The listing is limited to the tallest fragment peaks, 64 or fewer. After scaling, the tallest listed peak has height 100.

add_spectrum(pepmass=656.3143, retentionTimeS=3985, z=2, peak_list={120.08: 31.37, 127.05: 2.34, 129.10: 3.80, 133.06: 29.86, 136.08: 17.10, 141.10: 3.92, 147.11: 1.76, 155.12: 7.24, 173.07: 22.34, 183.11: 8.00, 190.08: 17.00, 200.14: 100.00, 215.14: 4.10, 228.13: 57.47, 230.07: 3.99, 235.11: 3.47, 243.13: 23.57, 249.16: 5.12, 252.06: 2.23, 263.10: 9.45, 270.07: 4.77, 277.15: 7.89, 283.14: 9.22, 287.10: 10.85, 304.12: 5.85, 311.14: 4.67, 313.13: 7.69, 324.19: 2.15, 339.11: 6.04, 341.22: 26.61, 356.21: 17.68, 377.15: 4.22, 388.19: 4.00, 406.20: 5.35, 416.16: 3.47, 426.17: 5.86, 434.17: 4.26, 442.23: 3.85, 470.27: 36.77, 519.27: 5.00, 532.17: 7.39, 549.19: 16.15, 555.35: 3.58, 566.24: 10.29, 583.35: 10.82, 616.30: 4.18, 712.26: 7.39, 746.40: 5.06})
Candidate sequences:
1) NIIELYFDNGN 99%
Mods: none
Mass error: -0.2 ppm
Intensity explained: 80%
Cleavage: one end was not made by the enzyme
Ion assignments: immonium F (120.08), y1 (133.06), immonium Y (136.08), y2 (190.08), a2 (200.14), internal-IE-28 (215.14), b2 (228.13), internal-FD-28 (235.11), internal-IE (243.13), internal-FD (263.10), internal-YF-28 (283.14), y3-17 (287.10), y3 (304.12), internal-YF (311.14), b3-17 (324.19), b3 (341.22), internal-IIE (356.21), internal-FDN (377.15), internal-ELY-18 (388.19), internal-ELY (406.20), internal-YFD (426.17), internal-FDNG (434.17), b4 (470.27), y5-17 (549.19), a5 (555.35), b5 (583.35), y6-17 (712.26), b6 (746.40)

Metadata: Digestion of the proteins employed trypsin.